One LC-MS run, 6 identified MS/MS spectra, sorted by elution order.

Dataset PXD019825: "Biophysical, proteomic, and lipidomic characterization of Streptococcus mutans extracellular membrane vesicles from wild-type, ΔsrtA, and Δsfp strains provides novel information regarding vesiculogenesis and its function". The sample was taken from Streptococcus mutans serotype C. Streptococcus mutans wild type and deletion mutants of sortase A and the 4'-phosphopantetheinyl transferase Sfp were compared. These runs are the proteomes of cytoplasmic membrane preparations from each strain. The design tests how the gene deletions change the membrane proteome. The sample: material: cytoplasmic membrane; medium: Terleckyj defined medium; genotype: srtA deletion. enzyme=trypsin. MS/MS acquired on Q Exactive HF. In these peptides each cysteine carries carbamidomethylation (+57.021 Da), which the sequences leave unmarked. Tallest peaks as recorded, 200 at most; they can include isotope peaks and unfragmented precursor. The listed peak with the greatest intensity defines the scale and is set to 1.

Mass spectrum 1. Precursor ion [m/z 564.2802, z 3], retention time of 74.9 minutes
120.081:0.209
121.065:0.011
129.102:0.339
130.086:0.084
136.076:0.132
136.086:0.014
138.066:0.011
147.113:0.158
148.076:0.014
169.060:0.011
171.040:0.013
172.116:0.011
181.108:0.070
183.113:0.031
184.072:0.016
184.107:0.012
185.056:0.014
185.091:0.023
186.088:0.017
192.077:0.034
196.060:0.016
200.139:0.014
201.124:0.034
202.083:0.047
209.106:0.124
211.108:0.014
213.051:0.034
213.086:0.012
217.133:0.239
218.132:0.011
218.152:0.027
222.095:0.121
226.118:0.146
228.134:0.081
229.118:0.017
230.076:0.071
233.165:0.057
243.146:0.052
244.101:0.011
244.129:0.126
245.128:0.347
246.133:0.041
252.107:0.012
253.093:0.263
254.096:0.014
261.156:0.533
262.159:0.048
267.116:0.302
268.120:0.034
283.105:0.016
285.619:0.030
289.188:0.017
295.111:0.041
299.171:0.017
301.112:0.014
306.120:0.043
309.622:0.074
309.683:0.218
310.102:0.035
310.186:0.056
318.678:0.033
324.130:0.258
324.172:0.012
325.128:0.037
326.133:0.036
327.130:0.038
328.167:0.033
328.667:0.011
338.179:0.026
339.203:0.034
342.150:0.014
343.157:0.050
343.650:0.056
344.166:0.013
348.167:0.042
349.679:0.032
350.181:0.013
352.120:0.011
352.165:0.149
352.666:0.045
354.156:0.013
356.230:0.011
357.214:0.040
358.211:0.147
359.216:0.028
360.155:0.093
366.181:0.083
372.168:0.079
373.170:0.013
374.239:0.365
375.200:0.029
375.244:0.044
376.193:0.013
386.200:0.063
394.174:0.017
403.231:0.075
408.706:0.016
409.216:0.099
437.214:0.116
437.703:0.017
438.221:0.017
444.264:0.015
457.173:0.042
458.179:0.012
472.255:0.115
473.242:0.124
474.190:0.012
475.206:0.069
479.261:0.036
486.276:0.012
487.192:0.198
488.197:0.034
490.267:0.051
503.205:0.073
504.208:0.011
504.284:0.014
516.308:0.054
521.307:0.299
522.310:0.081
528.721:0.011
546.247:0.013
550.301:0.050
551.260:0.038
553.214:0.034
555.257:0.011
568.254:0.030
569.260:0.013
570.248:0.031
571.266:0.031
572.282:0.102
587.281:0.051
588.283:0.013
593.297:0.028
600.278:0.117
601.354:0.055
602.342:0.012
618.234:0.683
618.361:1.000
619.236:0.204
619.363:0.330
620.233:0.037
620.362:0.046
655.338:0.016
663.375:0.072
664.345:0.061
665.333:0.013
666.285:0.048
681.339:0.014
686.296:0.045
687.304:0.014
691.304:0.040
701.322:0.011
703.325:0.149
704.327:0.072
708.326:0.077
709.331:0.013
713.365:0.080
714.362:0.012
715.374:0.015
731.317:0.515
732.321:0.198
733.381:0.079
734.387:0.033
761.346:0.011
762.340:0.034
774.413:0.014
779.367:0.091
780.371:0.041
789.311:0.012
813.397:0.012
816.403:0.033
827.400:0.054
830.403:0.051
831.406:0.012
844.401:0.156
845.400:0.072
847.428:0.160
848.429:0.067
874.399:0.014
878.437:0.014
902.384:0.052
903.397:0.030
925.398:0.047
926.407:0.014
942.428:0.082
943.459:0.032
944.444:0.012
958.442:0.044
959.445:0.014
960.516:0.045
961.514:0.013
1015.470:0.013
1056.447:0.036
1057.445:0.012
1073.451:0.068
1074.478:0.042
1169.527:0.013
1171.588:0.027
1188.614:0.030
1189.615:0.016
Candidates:
1. MYAHDILNDPFLNK [99%]
Chemical formula: C77H115N19O22S; Monoisotopic mass: 1689.8185 Da; Error: +0.2 ppm; Observed mass: 1689.819 Da; Order taken from the database: M1-Y2, A3-H4
Annotated peaks: 147.113 = y1 +K, 261.156 = y2 +N, 374.239 = y3 +L, 521.307 = y4 +F, 618.361 = y5 +P, 309.683 = y5 2+, 733.381 = y6 +D, 847.428 = y7 +N, 960.516 = y8 +L, 1188.614 = y10 +DI, 295.111 = b2 +MY, 503.205 = b4 +AH, 252.107 = b4 2+, 618.234 = b5 +D, 309.622 = b5 2+, 731.317 = b6 +I, 844.401 = b7 +L, 958.442 = b8 +N, 129.102 = y1-H2O, 130.086 = y1-NH3, 243.146 = y2-H2O, 244.129 = y2-NH3, 356.230 = y3-H2O, 357.214 = y3-NH3, 504.284 = y4-NH3, 715.374 = y6-H2O, 830.403 = y7-NH3, 1171.588 = y10-NH3, 1056.447 = b9-NH3, 528.721 = b9-NH3 2+, 267.116 = a2, 703.325 = a6, 816.403 = a7, 185.091 = internal-DP-CO, 200.139 = internal-LN-CO, 201.124 = internal-DI-CO, 202.083 = internal-ND-CO, 213.086 = internal-DP, 217.133 = internal-PF-CO, 228.134 = internal-LN, 229.118 = internal-DI, 230.076 = internal-ND, 245.128 = internal-PF, 253.093 = internal-HD, 324.130 = internal-AHD, 327.130 = internal-NDP, 358.211 = internal-PFL, 360.155 = internal-DPF, 372.168 = internal-YAH, 375.200 = internal-FLN, 437.214 = internal-AHDI, 472.255 = internal-PFLN, 473.242 = internal-DPFL, 479.261 = internal-HDIL, 487.192 = internal-YAHD, 120.081 = Imm-F, 136.076 = Imm-Y, 246.133 = internal-PF isotope, 254.096 = internal-HD isotope, 262.159 = y2 isotope, 268.120 = a2 isotope, 310.186 = y5 2+ isotope, 359.216 = internal-PFL isotope, 373.170 = internal-YAH isotope, 375.244 = y3 isotope, 438.221 = internal-AHDI isotope, 488.197 = internal-YAHD isotope, 504.208 = b4 isotope, 522.310 = y4 isotope, 619.236 = b5 isotope, 619.363 = y5 isotope, 620.362 = y5 2nd isotope, 704.327 = a6 isotope, 732.321 = b6 isotope, 734.387 = y6 isotope, 831.406 = y7-NH3 isotope, 845.400 = b7 isotope, 848.429 = y7 isotope, 959.445 = b8 isotope, 961.514 = y8 isotope, 1057.445 = b9-NH3 isotope, 1189.615 = y10 isotope

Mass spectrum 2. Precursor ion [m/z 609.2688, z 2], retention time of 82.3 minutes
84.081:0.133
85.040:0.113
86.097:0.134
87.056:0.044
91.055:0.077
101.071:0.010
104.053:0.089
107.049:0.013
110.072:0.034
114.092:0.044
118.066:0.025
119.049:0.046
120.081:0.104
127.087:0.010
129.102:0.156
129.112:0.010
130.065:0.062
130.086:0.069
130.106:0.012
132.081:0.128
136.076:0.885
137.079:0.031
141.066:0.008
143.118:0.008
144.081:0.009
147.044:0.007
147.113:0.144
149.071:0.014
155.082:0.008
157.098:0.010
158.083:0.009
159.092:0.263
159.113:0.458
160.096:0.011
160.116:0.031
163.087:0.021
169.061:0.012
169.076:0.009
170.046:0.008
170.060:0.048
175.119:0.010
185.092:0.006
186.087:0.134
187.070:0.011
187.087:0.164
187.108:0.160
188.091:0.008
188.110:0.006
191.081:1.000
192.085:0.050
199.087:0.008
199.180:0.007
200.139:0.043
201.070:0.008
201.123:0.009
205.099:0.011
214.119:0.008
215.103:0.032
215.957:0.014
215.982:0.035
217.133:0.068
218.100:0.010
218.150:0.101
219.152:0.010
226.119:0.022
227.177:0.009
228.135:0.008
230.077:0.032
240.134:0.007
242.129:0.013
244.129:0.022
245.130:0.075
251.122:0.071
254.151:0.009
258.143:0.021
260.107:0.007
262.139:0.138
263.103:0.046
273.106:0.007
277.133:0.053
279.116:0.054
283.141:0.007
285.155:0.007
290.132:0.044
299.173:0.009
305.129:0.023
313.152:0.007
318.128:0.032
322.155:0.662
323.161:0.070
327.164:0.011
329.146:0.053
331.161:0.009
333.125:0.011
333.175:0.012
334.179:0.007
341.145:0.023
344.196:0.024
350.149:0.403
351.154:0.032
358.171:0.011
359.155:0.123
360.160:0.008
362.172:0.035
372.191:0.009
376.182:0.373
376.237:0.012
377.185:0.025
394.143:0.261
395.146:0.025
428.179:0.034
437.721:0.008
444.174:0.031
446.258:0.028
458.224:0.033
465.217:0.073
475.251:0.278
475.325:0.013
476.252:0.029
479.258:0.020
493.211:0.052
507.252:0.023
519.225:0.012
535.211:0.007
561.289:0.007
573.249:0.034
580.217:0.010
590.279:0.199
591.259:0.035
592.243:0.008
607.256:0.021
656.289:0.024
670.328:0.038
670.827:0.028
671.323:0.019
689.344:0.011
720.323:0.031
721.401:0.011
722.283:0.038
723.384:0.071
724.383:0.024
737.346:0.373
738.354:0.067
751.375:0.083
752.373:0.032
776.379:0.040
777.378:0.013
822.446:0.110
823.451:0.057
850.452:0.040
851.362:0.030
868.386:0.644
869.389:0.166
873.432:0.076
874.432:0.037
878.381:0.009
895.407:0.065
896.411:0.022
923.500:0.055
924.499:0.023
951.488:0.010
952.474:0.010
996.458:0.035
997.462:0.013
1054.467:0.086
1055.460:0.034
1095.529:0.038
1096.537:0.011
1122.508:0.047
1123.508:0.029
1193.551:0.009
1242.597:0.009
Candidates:
1. YWMFDVNDK [99%]
Chemical formula: C57H76N12O16S; Monoisotopic mass: 1216.5223 Da; Error: +0.6 ppm; Observed mass: 1216.523 Da; Order taken from the database: none
Annotated peaks: 147.113 = y1 +K, 262.139 = y2 +D, 376.182 = y3 +N, 475.251 = y4 +V, 590.279 = y5 +D, 737.346 = y6 +F, 868.386 = y7 +M, 1054.467 = y8 +W, 350.149 = b2 +YW, 129.102 = y1-H2O, 130.086 = y1-NH3, 244.129 = y2-H2O, 358.171 = y3-H2O, 359.155 = y3-NH3, 458.224 = y4-NH3, 573.249 = y5-NH3, 720.323 = y6-NH3, 851.362 = y7-NH3, 519.225 = y8-NH3 2+, 322.155 = a2, 187.108 = internal-DV-CO, 214.119 = internal-VN, 215.103 = internal-DV, 230.077 = internal-ND, 251.122 = internal-MF-CO, 263.103 = internal-FD, 279.116 = internal-MF, 290.132 = internal-WM-CO, 318.128 = internal-WM, 329.146 = internal-DVN, 362.172 = internal-FDV, 394.143 = internal-MFD, 444.174 = internal-DVND, 493.211 = internal-MFDV, 84.081 = Imm-K-NH3, 87.056 = Imm-N, 104.053 = Imm-M, 120.081 = Imm-F, 136.076 = Imm-Y, 159.092 = Imm-W, 137.079 = Imm-Y isotope, 160.096 = Imm-W isotope, 188.110 = internal-DV-CO isotope, 323.161 = a2 isotope, 351.154 = b2 isotope, 360.160 = y3-NH3 isotope, 377.185 = y3 isotope, 395.146 = internal-MFD isotope, 476.252 = y4 isotope, 738.354 = y6 isotope, 869.389 = y7 isotope

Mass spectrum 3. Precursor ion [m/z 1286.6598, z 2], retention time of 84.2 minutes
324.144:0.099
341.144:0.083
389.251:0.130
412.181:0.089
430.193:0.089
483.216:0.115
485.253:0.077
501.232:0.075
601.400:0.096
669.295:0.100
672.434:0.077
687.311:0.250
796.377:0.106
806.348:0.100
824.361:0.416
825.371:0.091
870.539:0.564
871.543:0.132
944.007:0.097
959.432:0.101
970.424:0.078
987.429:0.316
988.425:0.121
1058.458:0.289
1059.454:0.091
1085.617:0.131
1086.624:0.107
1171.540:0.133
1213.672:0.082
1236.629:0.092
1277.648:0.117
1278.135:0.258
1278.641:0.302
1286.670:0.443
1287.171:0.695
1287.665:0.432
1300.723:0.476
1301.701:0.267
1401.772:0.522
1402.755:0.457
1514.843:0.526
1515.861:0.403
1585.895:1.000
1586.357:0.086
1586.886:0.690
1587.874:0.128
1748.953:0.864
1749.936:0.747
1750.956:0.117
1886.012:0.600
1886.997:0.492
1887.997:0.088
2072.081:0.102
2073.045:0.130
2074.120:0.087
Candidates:
1. ETQAAWHYALTSQNTPTALVLTR [99%]
Chemical formula: C114H178N32O36; Monoisotopic mass: 2571.3082 Da; Error: -1.2 ppm; Observed mass: 2571.305 Da; Order taken from the database: E1-A4, N14-T15, P16-T17, L19-V20, L21-R23
Annotated peaks: 389.251 = y3 +LTR, 601.400 = y5 +LV, 672.434 = y6 +A, 870.539 = y8 +PT, 1085.617 = y10 +NT, 1213.672 = y11 +Q, 1300.723 = y12 +S, 1401.772 = y13 +T, 1514.843 = y14 +L, 1585.895 = y15 +A, 1748.953 = y16 +Y, 1886.012 = y17 +H, 2072.081 = y18 +W, 430.193 = b4, 501.232 = b5 +A, 687.311 = b6 +W, 824.361 = b7 +H, 987.429 = b8 +Y, 1058.458 = b9 +A, 1171.540 = b10 +L, 341.144 = b3-H2O, 412.181 = b4-H2O, 483.216 = b5-H2O, 669.295 = b6-H2O, 806.348 = b7-H2O, 970.424 = b8-NH3, 796.377 = a7, 959.432 = a8, 1277.648 = p-H2O 2+, 1278.135 = p-NH3 2+, 324.144 = internal-WH, 485.253 = internal-HYAL, 825.371 = b7 isotope, 871.543 = y8 isotope, 988.425 = b8 isotope, 1059.454 = b9 isotope, 1086.624 = y10 isotope, 1278.641 = p-NH3 2+ isotope, 1586.886 = y15 isotope

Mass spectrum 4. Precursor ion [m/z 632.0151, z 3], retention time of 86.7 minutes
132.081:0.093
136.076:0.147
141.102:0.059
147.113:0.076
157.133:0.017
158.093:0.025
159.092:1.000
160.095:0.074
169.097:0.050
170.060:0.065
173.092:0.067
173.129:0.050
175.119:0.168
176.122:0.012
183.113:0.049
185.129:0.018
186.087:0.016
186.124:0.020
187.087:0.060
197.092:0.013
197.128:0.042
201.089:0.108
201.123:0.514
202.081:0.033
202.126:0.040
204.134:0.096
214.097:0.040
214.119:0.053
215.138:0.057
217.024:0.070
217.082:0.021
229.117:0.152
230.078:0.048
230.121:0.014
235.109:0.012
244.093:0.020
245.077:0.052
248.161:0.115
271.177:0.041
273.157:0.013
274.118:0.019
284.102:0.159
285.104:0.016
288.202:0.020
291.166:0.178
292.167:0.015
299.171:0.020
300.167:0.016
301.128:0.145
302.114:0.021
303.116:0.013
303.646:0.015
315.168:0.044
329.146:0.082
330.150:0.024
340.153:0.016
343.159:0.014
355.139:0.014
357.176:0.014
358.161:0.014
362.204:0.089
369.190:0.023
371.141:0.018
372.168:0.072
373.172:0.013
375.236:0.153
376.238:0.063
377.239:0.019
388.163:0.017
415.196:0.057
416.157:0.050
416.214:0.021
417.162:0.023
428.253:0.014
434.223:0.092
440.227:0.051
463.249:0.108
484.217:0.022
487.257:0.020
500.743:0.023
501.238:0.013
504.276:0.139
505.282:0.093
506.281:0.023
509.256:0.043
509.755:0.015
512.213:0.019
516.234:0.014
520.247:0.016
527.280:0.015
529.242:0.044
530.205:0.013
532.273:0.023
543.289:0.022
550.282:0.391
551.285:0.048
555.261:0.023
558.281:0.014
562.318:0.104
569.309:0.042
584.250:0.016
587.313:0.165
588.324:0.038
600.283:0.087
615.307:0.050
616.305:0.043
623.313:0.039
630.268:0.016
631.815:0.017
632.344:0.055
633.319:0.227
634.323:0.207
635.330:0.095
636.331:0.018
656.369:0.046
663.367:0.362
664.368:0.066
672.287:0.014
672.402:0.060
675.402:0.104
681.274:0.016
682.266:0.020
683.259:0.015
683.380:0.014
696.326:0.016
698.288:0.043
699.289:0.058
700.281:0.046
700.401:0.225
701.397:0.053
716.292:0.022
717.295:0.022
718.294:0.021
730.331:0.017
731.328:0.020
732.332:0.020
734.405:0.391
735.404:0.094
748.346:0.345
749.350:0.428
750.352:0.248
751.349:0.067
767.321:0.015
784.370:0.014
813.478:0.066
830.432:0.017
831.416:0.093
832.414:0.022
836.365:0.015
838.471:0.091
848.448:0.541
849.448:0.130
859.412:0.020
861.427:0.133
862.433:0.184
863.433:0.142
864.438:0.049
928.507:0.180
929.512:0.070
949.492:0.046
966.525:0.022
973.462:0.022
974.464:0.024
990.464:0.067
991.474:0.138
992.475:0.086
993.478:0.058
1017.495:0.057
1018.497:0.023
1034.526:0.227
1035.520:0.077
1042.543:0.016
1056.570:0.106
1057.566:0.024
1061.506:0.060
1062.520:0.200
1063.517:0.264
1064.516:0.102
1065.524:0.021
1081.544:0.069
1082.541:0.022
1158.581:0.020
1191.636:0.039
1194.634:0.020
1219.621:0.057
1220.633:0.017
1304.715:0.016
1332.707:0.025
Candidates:
1. DRLTTILDQYIKGETK [98%]
Chemical formula: C83H140N22O28; Monoisotopic mass: 1893.0207 Da; Error: +1.4 ppm; Observed mass: 1893.023 Da; Order taken from the database: D1-T5, G13-E14
Annotated peaks: 147.113 = y1 +K, 248.161 = y2 +T, 434.223 = y4 +GE, 562.318 = y5 +K, 675.402 = y6 +I, 838.471 = y7 +Y, 966.525 = y8 +Q, 1081.544 = y9 +D, 1194.634 = y10 +L, 587.313 = b5, 700.401 = b6 +I, 813.478 = b7 +L, 928.507 = b8 +D, 1056.570 = b9 +Q, 1219.621 = b10 +Y, 1332.707 = b11 +I, 416.214 = y4-H2O, 949.492 = y8-NH3, 532.273 = y9-H2O 2+, 569.309 = b5-H2O, 683.380 = b6-NH3, 672.402 = a6, 1191.636 = a10, 1304.715 = a11, 136.076 = Imm-Y, 929.512 = b8 isotope, 1057.566 = b9 isotope, 1082.541 = y9 isotope, 1220.633 = b10 isotope
Looks chimeric with: VNDWNSIAEIDEESIR, charge 3, m/z 630.63; its peaks: 175.119 = y1, 214.119 = b2, 288.202 = y2, 329.146 = b3, 375.236 = y3, 504.276 = y4, 633.319 = y5, 748.346 = y6, 861.427 = y7, 1061.506 = y9

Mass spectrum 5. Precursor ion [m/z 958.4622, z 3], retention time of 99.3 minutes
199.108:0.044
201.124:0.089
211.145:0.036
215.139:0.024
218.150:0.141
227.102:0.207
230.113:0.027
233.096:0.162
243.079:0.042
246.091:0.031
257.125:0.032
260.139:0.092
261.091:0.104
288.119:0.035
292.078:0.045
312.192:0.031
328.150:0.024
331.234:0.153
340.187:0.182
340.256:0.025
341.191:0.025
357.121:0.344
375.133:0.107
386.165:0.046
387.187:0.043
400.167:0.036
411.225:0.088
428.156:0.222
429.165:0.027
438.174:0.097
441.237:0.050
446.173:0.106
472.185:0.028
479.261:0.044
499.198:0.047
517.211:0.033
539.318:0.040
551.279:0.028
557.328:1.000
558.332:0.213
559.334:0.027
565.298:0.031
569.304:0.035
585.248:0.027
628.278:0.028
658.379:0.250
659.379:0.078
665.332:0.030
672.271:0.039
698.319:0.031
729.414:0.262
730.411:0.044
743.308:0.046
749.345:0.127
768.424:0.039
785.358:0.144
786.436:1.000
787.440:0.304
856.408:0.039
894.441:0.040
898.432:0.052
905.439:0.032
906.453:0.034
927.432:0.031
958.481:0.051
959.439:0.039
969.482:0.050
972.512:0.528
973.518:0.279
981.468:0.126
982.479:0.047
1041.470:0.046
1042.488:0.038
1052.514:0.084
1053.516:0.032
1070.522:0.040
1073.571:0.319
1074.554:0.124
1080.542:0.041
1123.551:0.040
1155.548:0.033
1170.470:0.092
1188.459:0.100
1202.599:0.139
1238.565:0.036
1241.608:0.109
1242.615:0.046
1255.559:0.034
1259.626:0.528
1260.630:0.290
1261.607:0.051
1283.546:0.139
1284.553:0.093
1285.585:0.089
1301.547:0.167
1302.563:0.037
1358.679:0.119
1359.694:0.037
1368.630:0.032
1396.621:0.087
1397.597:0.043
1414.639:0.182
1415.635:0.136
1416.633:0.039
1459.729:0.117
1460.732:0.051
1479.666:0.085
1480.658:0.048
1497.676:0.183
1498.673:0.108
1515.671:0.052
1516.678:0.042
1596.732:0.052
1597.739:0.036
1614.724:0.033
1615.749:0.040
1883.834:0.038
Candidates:
1. EMNAASFGQHDLLTVGETWGATPEIAK [99%]
Chemical formula: C126H193N33O42S; Monoisotopic mass: 2872.3702 Da; Error: -1.9 ppm; Observed mass: 2872.365 Da; Order taken from the database: E1-M2, S6-D11, P23-E24, A26-K27
Annotated peaks: 218.150 = y2 +AK, 331.234 = y3 +I, 557.328 = y5 +PE, 658.379 = y6 +T, 729.414 = y7 +A, 786.436 = y8 +G, 972.512 = y9 +W, 1073.571 = y10 +T, 1202.599 = y11 +E, 1259.626 = y12 +G, 1358.679 = y13 +V, 1459.729 = y14 +T, 261.091 = b2 +EM, 375.133 = b3 +N, 446.173 = b4 +A, 517.211 = b5 +A, 1188.459 = b11, 1301.547 = b12 +L, 1414.639 = b13 +L, 1515.671 = b14 +T, 201.124 = y2-NH3, 539.318 = y5-H2O, 768.424 = y8-H2O, 1241.608 = y12-H2O, 243.079 = b2-H2O, 357.121 = b3-H2O, 428.156 = b4-H2O, 499.198 = b5-H2O, 1170.470 = b11-H2O, 1283.546 = b12-H2O, 1396.621 = b13-H2O, 1397.597 = b13-NH3, 1497.676 = b14-H2O, 749.345 = b14-H2O 2+, 1596.732 = b15-H2O, 1883.834 = b18-H2O, 233.096 = a2, 199.108 = internal-TP, 215.139 = internal-LT, 227.102 = internal-PE, 230.113 = internal-AAS, 246.091 = internal-MN, 257.125 = internal-NAA, 288.119 = internal-GET, 328.150 = internal-TPE, 340.187 = internal-PEI, 387.187 = internal-TVGE, 411.225 = internal-PEIA, 438.174 = internal-GQHD, 441.237 = internal-TPEI, 479.261 = internal-HDLL, 341.191 = internal-PEI isotope, 558.332 = y5 isotope, 559.334 = y5 2nd isotope, 659.379 = y6 isotope, 730.411 = y7 isotope, 787.440 = y8 isotope, 973.518 = y9 isotope, 1242.615 = y12-H2O isotope, 1260.630 = y12 isotope, 1284.553 = b12-H2O isotope, 1359.694 = y13 isotope, 1415.635 = b13 isotope, 1416.633 = b13 2nd isotope, 1460.732 = y14 isotope, 1498.673 = b14-H2O isotope, 1516.678 = b14 isotope, 1597.739 = b15-H2O isotope

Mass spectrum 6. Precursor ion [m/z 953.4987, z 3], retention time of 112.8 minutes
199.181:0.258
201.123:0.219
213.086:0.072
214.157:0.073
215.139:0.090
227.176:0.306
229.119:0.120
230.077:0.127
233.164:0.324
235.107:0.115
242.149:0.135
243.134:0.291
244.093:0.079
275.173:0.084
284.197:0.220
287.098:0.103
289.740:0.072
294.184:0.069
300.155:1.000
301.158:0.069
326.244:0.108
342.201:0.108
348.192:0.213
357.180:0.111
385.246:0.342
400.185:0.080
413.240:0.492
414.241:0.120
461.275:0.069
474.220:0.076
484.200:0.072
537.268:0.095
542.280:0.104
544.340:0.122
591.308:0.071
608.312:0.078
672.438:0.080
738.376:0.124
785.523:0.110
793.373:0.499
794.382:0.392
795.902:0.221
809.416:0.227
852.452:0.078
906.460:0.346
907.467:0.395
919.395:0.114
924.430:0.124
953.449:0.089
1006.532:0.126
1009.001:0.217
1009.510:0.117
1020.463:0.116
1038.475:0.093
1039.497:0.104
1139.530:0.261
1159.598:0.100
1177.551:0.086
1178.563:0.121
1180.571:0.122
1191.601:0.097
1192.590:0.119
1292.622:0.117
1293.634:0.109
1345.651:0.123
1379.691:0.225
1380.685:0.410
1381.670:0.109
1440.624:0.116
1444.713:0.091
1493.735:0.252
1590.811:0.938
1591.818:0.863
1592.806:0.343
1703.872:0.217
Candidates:
1. IADLLEGSDIQLPDDYWELKGQIVK [90%]
Chemical formula: C130H204N30O42; Monoisotopic mass: 2857.4749 Da; Error: -0.2 ppm; Observed mass: 2857.474 Da; Order taken from the database: I1-D3, L5-Q11, D14-E18, G21-K25
Annotated peaks: 544.340 = y5, 672.438 = y6 +K, 785.523 = y7 +L, 1493.735 = y12, 1590.811 = y13 +P, 795.902 = y13 2+, 1703.872 = y14 +L, 852.452 = y14 2+, 300.155 = b3 +IAD, 413.240 = b4 +L, 738.376 = y12-H2O 2+, 907.467 = y15-H2O 2+, 385.246 = a4, 342.201 = internal-DLL, 301.158 = b3 isotope, 414.241 = b4 isotope, 1591.818 = y13 isotope